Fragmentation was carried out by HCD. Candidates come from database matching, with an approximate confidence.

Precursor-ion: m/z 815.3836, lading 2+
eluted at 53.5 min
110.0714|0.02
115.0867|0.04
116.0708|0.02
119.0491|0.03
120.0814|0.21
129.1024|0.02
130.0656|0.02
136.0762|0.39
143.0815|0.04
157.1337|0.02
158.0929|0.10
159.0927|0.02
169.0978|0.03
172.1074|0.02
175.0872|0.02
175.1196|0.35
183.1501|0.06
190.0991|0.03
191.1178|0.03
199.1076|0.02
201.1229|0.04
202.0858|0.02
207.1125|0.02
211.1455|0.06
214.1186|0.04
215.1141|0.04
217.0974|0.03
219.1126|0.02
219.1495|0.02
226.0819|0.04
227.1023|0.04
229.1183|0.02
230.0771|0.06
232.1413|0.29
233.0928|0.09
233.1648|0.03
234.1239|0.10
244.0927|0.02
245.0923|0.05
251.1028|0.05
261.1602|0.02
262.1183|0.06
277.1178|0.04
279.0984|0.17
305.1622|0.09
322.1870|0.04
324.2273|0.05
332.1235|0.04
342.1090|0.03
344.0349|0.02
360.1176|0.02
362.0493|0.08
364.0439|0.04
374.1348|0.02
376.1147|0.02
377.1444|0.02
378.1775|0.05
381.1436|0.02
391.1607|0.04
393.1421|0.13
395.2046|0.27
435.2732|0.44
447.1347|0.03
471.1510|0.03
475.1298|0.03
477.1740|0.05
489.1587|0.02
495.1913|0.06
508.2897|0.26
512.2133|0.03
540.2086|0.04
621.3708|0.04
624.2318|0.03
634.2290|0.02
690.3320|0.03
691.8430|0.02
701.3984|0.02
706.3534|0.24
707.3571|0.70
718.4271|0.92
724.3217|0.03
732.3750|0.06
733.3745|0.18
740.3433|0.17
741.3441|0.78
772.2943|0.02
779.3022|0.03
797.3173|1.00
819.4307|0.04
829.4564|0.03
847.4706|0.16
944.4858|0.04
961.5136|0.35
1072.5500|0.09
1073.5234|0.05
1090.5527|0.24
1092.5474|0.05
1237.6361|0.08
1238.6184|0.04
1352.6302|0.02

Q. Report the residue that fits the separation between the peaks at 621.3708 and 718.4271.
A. The gap amounts to 97.0563; the matching residue is proline (P) at residue mass 97.0528.

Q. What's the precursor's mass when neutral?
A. Result 1628.753 Da; calc: (m/z − 1.00728) × 2.

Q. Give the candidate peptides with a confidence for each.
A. YDNFENEPILYGR
Posterior probability: 0.99
Alternative assignments: none close

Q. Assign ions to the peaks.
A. immonium F = 120.0814; immonium Y = 136.0762; y1-NH3 = 158.0929; y1 = 175.1196; int PI-CO = 183.1501; int EP-CO = 199.1076; int PI = 211.1455; y2-NH3 = 215.1141; int EN-H2O = 226.0819; int EP = 227.1023; int DN = 230.0771; y2 = 232.1413; int NF-CO = 234.1239; int EN = 244.0927; a2 = 251.1028; int NF = 262.1183; int FE = 277.1178; b2 = 279.0984; int PIL = 324.2273; b3-NH3 = 376.1147; int DNF = 377.1444; y3-NH3 = 378.1775; int NFE = 391.1607; b3 = 393.1421; y3 = 395.2046; y4 = 508.2897; a4 = 512.2133; b4 = 540.2086; y5 = 621.3708; y6-NH3 = 701.3984; y6 = 718.4271; y7-H2O = 829.4564; y7 = 847.4706; y8-NH3 = 944.4858; y8 = 961.5136; y9-H2O = 1072.5500; y9-NH3 = 1073.5234; y9 = 1090.5527; y10 = 1237.6361

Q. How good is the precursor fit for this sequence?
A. The expected m/z is 815.3808, making the error +3.4 ppm.

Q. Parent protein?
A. DNA dC->dU-editing enzyme APOBEC-3D (APOBEC3D, Q96AK3), residues 18 to 30 (not unique: other genes encoding it, 1).

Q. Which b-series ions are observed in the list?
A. b2, b3 and b4.

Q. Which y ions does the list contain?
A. y1, y2, y3, y4, y5, y6, y7, y8, y9 and y10.